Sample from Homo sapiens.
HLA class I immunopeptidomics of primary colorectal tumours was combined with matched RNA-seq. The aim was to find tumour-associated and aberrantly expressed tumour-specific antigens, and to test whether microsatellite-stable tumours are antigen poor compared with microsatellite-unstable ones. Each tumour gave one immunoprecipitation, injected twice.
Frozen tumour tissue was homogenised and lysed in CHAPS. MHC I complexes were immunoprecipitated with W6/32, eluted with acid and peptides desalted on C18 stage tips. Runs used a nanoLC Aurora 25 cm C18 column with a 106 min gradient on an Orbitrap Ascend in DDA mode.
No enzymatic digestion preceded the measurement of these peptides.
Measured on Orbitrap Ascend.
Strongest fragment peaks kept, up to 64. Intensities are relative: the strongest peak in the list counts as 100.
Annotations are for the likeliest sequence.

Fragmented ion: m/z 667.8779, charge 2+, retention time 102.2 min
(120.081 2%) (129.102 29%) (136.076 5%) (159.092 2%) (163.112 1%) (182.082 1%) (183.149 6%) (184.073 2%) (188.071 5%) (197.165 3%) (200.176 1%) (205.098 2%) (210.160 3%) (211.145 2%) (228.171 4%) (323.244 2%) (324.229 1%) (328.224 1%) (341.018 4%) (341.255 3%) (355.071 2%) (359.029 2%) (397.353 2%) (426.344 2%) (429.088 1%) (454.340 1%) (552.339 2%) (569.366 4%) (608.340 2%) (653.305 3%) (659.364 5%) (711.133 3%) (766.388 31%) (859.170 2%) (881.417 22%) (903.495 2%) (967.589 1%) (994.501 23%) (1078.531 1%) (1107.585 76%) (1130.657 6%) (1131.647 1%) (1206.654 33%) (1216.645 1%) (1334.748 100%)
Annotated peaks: 205.098 y1 | 653.305 y4 | 766.388 y5 | 881.417 y6 | 994.501 y7 | 1107.585 y8 | 1206.654 y9 | 228.171 b2 | 341.255 b3 | 454.340 b4 | 569.366 b5 | 967.589 b8 | 1130.657 b9 | 210.160 b2-H2O | 211.145 b2-NH3 | 323.244 b3-H2O | 324.229 b3-NH3 | 552.339 b5-NH3 | 200.176 a2 | 426.344 a4 | 659.364 precursor-NH3 2+ | 1334.748 precursor | 136.076 Y immonium | 159.092 W immonium
Proposed sequence: KVLIDIREYW - 99%
Mods: none
Error: +1.4 ppm
Matched intensity: 82%
Bond coverage: 8 of 9
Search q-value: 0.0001
Order not shown by the fragments: R7-E8